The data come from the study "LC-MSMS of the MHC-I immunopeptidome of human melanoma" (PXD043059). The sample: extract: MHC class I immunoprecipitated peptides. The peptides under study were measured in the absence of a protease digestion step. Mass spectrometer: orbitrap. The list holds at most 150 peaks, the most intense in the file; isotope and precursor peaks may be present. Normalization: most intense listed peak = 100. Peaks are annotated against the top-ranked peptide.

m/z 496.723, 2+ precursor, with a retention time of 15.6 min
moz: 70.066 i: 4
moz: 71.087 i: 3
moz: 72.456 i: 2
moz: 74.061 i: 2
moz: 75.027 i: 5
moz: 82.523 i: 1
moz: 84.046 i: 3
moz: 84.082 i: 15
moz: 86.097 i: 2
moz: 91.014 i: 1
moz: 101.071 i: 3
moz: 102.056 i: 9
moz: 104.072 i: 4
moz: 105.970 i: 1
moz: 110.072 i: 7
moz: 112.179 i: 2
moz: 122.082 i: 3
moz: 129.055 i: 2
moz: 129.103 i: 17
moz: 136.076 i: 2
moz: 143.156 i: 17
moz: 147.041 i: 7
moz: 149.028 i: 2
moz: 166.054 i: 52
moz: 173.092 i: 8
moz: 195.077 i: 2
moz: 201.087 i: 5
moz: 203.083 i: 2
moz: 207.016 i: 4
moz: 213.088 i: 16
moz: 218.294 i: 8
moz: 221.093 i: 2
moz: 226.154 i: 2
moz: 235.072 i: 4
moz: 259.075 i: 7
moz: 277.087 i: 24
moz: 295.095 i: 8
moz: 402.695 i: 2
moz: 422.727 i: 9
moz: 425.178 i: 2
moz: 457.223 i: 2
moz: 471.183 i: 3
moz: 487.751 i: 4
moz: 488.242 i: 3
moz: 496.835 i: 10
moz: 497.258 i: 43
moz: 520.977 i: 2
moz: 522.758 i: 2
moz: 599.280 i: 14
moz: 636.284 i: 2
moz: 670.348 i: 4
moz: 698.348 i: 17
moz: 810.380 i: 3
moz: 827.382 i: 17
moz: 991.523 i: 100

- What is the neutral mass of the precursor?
  Computed: 991.431 Da. Method: (m/z − 1.00728) × 2.

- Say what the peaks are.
  imm P 70.07
imm E-H2O 84.05
imm K-NH3 84.08
imm E 102.06
y1 166.05
b2 226.15
y2-H2O 277.09
y2 295.10
internal-PSGND 471.18
b6 599.28
a7 670.35
b7 698.35
b8 827.38

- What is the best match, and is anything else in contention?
  KPSGNDVEM(ox)
Reliability: secure, 99%

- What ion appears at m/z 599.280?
  m/z: 599.280 | Ion: b6 | Description: the first 6 residues (KPSGND), charge 1+